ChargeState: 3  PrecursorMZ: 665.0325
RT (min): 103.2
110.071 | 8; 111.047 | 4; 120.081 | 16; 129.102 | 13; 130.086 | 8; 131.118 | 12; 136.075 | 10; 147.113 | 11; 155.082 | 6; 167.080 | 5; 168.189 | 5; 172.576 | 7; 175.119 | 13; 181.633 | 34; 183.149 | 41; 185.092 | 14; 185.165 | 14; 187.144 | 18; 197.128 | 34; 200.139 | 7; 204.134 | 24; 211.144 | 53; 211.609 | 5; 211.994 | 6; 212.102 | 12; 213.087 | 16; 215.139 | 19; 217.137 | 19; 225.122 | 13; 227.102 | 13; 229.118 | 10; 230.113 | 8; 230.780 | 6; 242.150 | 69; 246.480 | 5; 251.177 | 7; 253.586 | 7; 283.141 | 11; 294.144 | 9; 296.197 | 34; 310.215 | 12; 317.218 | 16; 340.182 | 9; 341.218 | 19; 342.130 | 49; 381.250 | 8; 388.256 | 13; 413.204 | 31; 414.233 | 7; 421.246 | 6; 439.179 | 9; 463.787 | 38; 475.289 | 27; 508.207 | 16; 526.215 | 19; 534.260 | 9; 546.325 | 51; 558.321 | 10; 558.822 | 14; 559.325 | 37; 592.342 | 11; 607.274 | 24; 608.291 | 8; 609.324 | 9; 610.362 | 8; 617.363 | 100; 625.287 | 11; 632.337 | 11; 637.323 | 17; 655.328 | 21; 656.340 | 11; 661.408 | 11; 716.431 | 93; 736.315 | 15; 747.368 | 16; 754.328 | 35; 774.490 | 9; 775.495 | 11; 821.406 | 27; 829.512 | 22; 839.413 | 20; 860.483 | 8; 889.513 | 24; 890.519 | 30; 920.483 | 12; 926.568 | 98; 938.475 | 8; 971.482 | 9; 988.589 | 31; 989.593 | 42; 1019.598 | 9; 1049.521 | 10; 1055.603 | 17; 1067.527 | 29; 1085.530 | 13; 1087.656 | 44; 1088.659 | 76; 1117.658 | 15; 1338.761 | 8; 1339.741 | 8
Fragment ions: 147.113 (y1) | 204.134 (y2) | 317.218 (y3) | 388.256 (y4) | 475.289 (y5) | 546.325 (y6) | 617.363 (y7) | 716.431 (y8) | 829.512 (y9) | 926.568 (y10) | 463.787 (y10²⁺) | 1055.603 (y11) | 1338.761 (y14) | 215.139 (b2) | 655.328 (b6) | 839.413 (b8) | 938.475 (b9) | 1067.527 (b10) | 129.102 (y1-H2O) | 130.086 (y1-NH3) | 197.128 (b2-H2O) | 296.197 (b3-H2O) | 637.323 (b6-H2O) | 821.406 (b8-H2O) | 1049.521 (b10-H2O) | 187.144 (a2) | 212.102 (AAS-H2O internal) | 230.113 (AAS internal) | 242.150 (VAA internal) | 310.215 (PLV internal) | 342.130 (PDE internal) | 381.250 (PLVA internal) | 413.204 (TVPD internal) | 439.179 (PDEP internal) | 526.215 (PDEPS internal) | 625.287 (PDEPSV internal)
Putative IDs: {"LTVPDEPSVEPLVAASALGK": "99%"}
Chemical formula: C89H149N21O30 | Precursor mass error: -1.1 ppm | Share of listed intensity explained: 50% | Observed mass: 1992.076 Da

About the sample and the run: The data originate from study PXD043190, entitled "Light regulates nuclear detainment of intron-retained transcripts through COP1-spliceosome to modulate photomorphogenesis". Origin (species): Arabidopsis thaliana. The sample: genotype: DCS3 overexpression (HA tag); treatment: immunoprecipitation bait DCS3 (HA tag). Proteolytic enzyme: trypsin. Spectra were acquired by HCD fragmentation; the instrument was Orbitrap Fusion.